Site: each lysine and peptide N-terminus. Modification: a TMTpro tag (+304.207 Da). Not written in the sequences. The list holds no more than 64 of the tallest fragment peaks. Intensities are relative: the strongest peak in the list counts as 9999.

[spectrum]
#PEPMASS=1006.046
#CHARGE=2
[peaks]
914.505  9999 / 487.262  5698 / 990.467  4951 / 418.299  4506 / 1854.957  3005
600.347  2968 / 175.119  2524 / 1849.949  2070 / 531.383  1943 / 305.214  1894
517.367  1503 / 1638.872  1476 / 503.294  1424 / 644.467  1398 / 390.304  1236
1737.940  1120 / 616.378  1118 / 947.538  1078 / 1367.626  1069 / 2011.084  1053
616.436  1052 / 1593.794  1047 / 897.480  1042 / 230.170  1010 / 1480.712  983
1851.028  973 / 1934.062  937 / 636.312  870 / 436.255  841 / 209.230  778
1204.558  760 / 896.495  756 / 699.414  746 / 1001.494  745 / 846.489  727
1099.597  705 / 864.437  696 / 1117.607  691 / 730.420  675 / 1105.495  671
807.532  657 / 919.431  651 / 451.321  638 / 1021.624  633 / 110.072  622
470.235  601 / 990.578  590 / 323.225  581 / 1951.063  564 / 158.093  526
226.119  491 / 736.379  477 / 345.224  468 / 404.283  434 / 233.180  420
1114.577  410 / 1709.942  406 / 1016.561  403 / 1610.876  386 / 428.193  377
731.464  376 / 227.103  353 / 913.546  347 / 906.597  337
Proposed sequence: LLLYVDAGPETMTQR [confident]
Modified residues: only the fixed ones
Intensity explained: 35%
Protein match: Adenylate kinase isoenzyme 1 (AK1, P00568)
Species: Homo sapiens
Measured neutral mass: 2010.077 Da
Peptide ends: one end was not made by the enzyme
Interpreted peaks:
| m/z | ion |
|---|---|
| 158.093 | y1-NH3+ |
| 175.119 | y1+ |
| 226.119 | AGP internal |
| 305.214 | whole tag |
| 390.304 | a1+ |
| 418.299 | b1+ |
| 531.383 | b2+ |
| 636.312 | y5+ |
| 644.467 | b3+ |
| 807.532 | b4+ |
| 906.597 | b5+ |
| 919.431 | y8+ |
| 990.467 | y9+ |
| 1021.624 | b6+ |
| 1105.495 | y10+ |
| 1204.558 | y11+ |
| 1367.626 | y12+ |
| 1480.712 | y13+ |
| 1593.794 | y14+ |
| 2011.084 | p+ |

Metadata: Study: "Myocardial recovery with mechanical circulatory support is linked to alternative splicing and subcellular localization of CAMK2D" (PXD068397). Origin (species): Homo sapiens. Peptides were produced with trypsin as the protease. Recorded on Q Exactive HF-X. Peaks come from MaxQuant's processed lists, in which most multiply charged fragments are given as 1+.